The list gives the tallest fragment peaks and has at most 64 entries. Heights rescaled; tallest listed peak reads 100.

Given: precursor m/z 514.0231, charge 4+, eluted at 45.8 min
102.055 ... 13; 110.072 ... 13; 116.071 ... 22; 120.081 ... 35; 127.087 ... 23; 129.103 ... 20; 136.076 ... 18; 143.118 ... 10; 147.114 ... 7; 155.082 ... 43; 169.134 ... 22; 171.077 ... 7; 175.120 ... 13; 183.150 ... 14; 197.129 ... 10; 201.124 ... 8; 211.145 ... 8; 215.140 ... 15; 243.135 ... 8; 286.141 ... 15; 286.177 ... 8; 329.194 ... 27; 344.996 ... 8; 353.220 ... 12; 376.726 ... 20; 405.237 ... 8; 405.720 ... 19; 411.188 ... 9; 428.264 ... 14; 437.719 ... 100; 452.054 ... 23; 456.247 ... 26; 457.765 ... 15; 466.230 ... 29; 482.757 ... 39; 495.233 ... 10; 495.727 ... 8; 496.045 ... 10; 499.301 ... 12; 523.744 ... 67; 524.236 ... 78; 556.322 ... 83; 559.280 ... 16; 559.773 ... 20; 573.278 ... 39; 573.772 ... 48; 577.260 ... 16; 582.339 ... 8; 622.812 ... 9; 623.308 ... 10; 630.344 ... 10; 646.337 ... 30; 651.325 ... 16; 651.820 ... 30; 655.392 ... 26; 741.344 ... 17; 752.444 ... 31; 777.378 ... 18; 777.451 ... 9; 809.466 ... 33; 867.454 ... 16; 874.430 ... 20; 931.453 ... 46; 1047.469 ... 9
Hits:
- HGNRGEP[+15.9949]GPAGVVGPVGAVGPR: leaning, 75%
Fragment assignments:
102.055 ... 13 [Imm-E]; 110.072 ... 13 [Imm-H]; 116.071 ... 22 [?]; 120.081 ... 35 [?]; 127.087 ... 23 [?]; 129.103 ... 20 [?]; 136.076 ... 18 [?]; 143.118 ... 10 [?]; 147.114 ... 7 [?]; 155.082 ... 43 [?]; 169.134 ... 22 [?]; 171.077 ... 7 [?]; 175.120 ... 13 [y1]; 183.150 ... 14 [?]; 197.129 ... 10 [?]; 201.124 ... 8 [?]; 211.145 ... 8 [?]; 215.140 ... 15 [?]; 243.135 ... 8 [?]; 286.141 ... 15 [?]; 286.177 ... 8 [?]; 329.194 ... 27 [y3]; 344.996 ... 8 [?]; 353.220 ... 12 [internal VVGP]; 376.726 ... 20 [y8++]; 405.237 ... 8 [y9++]; 405.720 ... 19 [?]; 411.188 ... 9 [b8++]; 428.264 ... 14 [y4]; 437.719 ... 100 [?]; 452.054 ... 23 [?]; 456.247 ... 26 [?]; 457.765 ... 15 [?]; 466.230 ... 29 [?]; 482.757 ... 39 [?]; 495.233 ... 10 [b10++]; 495.727 ... 8 [?]; 496.045 ... 10 [?]; 499.301 ... 12 [y5]; 523.744 ... 67 [b11++]; 524.236 ... 78 [?]; 556.322 ... 83 [y6]; 559.280 ... 16 [?]; 559.773 ... 20 [?]; 573.278 ... 39 [b12++]; 573.772 ... 48 [?]; 577.260 ... 16 [?]; 582.339 ... 8 [?]; 622.812 ... 9 [b13++]; 623.308 ... 10 [?]; 630.344 ... 10 [?]; 646.337 ... 30 [?]; 651.325 ... 16 [b14++]; 651.820 ... 30 [?]; 655.392 ... 26 [y7]; 741.344 ... 17 [?]; 752.444 ... 31 [y8]; 777.378 ... 18 [?]; 777.451 ... 9 [?]; 809.466 ... 33 [y9]; 867.454 ... 16 [?]; 874.430 ... 20 [?]; 931.453 ... 46 [?]; 1047.469 ... 9 [?]

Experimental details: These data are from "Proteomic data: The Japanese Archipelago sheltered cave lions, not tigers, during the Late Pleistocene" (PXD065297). Sample details: organism: Panthera tigris; material: bone; setting: modern museum specimen; extract: ammonium bicarbonate extraction, trypsin digestion. Proteins were proteolysed with trypsin. The instrument in this experiment was Orbitrap Exploris 480; ions were fragmented by HCD.